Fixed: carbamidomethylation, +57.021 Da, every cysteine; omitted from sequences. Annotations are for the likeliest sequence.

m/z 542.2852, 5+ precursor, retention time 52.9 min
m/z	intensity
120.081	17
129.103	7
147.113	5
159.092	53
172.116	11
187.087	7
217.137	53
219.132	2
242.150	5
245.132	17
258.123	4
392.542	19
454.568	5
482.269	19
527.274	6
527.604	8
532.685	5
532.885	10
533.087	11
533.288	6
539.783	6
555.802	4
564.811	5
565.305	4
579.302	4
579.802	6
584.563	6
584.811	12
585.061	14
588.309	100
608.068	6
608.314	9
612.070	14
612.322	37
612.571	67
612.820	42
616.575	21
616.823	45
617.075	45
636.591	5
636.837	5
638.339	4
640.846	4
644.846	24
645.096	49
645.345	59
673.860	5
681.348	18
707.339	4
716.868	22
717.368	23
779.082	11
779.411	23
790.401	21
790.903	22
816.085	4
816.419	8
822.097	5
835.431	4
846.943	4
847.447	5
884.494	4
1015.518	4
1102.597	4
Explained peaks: y1 (147.113) | y6 (707.339) | y7 (835.431) | y8(2+) (482.269) | y9(2+) (539.783) | y10(2+) (588.309) | y10(3+) (392.542) | y11(2+) (681.348) | y11(3+) (454.568) | y12(2+) (716.868) | y13(2+) (790.401) | y13(3+) (527.274) | y14(2+) (846.943) | y20(3+) (779.082) | b2 (245.132) | b9 (1015.518) | b10(2+) (564.811) | b11(2+) (638.339) | b12(2+) (673.860) | y1-18 (129.103) | y10-18(2+) (579.302) | b10-18(2+) (555.802) | a2 (217.137) | immonium F (120.081) | immonium W (159.092) | y13(3+) iso1 (527.604) | y12(2+) iso1 (717.368) | y20(3+) iso1 (779.411) | y13(2+) iso1 (790.903) | y14(2+) iso1 (847.447)
Putative peptide: MLQGNLKETLFAWPDKKSNEMVK
Reliability: 99%
Modified residues: none
Formula: C121H195N31O35S2
Theoretical neutral mass: 2706.3873 Da
Intensity explained: 47%
Bond coverage: 12 of 22
From protein: Cysteine dioxygenase type 1 (CDO1, Q16878)
Residues: 97-119
Organism: Homo sapiens
Neutral mass: 2706.390 Da

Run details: The sample comes from Homo sapiens. For digestion, trypsin was used. Method used for fragmentation: HCD.